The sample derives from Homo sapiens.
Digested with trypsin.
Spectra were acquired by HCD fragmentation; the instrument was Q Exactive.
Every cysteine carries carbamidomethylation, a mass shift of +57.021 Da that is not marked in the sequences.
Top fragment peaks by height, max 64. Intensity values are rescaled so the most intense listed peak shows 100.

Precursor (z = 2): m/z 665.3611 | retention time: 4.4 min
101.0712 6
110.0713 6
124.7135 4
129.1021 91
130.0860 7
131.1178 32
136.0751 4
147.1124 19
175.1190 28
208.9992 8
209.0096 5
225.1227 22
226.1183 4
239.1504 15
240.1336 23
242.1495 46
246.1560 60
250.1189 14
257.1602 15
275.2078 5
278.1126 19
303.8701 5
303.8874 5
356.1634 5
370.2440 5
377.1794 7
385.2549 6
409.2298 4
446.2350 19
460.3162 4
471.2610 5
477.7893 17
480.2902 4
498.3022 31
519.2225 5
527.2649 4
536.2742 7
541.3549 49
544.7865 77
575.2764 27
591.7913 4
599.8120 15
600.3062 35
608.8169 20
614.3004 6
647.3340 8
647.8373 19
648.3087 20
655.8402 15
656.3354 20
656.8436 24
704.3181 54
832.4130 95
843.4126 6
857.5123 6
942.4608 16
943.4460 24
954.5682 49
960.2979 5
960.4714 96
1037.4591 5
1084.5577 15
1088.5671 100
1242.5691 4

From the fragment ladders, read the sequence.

The precursor at m/z 665.3611 with charge 2+ has a neutral mass of 1328.708 Da.

y ions, from the C-terminus, starting at water plus a proton (19.018):
y1 175.1190: +156.1012 = R
y2 246.1560: +71.0370 = A
y4 446.2350: +200.0790 = possibly A + E
y5 575.2764: +129.0414 = E
y6 704.3181: +129.0417 = E
y7 832.4130: +128.0949 = K
y8 960.4714: +128.0584 = Q
y9 1088.5671: +128.0957 = K
MH+ exceeds the last y ion by 241.15, corresponding to possibly L/I + Q

b fragments, read from the N-terminus, starting with one proton (1.007):
b2 242.1495: +241.1422 = possibly L/I + Q
b3 370.2440: +128.0945 = K
b4 498.3022: +128.0582 = Q
b 1084.5577: +586.2555 = an unread stretch
Delta (MH+ - H2O - last b): 227.15 = possibly A + R, or K + V, or L/I + N, or Q + V

What the steps support is (241.1422 Da)KQKEE(200.0790 Da)AR; they leave the rest open.

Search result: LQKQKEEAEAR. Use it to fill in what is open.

LQ weighs 241.143, for the gap of 241.1422.
AE weighs 200.080, for the gap of 200.0790.
Peptide mass: 1328.705 Da (calculated).

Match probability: 0.99
Labelled peaks: 101.0712 = immonium Q; 175.1190 = y1; 225.1227 = b2-NH3; 242.1495 = b2; 246.1560 = y2; 257.1602 = internal-QK; 370.2440 = b3; 385.2549 = internal-KQK; 446.2350 = y4; 480.2902 = b4-H2O; 498.3022 = b4; 536.2742 = y9-NH3 2+; 544.7865 = y9 2+; 575.2764 = y5; 599.8120 = y10-H2O 2+; 600.3062 = y10-NH3 2+; 608.8169 = y10 2+; 656.8436 = p-NH3 2+; 704.3181 = y6; 832.4130 = y7; 942.4608 = y8-H2O; 943.4460 = y8-NH3; 960.4714 = y8; 1084.5577 = b9; 1088.5671 = y9